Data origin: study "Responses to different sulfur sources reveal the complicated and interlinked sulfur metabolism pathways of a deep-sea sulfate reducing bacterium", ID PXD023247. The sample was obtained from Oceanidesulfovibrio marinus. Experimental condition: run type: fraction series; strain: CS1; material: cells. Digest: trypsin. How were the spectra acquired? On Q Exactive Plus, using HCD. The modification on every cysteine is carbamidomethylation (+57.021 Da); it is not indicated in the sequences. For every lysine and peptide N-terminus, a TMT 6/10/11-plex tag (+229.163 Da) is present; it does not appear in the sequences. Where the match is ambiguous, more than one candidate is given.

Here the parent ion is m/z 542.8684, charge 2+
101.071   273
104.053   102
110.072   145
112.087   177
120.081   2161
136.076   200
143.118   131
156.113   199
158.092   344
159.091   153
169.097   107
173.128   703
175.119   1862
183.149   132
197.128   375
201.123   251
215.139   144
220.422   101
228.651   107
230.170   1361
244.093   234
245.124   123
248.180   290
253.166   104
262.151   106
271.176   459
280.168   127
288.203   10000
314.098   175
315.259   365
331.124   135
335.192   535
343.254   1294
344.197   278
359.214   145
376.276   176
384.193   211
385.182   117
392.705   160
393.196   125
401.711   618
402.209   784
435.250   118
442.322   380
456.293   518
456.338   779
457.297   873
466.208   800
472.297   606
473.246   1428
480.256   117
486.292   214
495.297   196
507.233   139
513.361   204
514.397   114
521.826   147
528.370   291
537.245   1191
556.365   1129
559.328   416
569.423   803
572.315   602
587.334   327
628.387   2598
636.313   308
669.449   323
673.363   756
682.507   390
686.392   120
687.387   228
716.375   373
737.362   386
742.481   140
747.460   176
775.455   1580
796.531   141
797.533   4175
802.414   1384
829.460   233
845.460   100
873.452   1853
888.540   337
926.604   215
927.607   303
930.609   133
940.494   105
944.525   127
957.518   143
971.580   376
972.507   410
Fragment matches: 175.119 (y1 +R), 288.203 (y2 +I), 742.481 (y6), 343.254 (b1 +L), 456.338 (b2 +L), 569.423 (b3 +L), 682.507 (b4 +L), 797.533 (b5 +D), 158.092 (y1-NH3), 271.176 (y2-NH3), 315.259 (a1), 112.087 (immonium R-NH3), 230.170 (tag ion)
Possible identities:
#1 LLLLDIR, 95%
Modified residues: only the fixed ones
Molecular formula: C48[13C]4H94N11[15N]O12
Precursor mass error: +0.3 ppm
Share of listed intensity explained: 41%
Observed mass: 1083.722 Da
Likely also present: LVADFLTVAGM[+15.9949]SR [z=3] - 262.151 (y2), 442.322 (b2), 466.208 (y4), 513.361 (b3), 537.245 (y5), 628.387 (b4), 636.313 (y6), 737.362 (y7), 775.455 (b5), 888.540 (b6)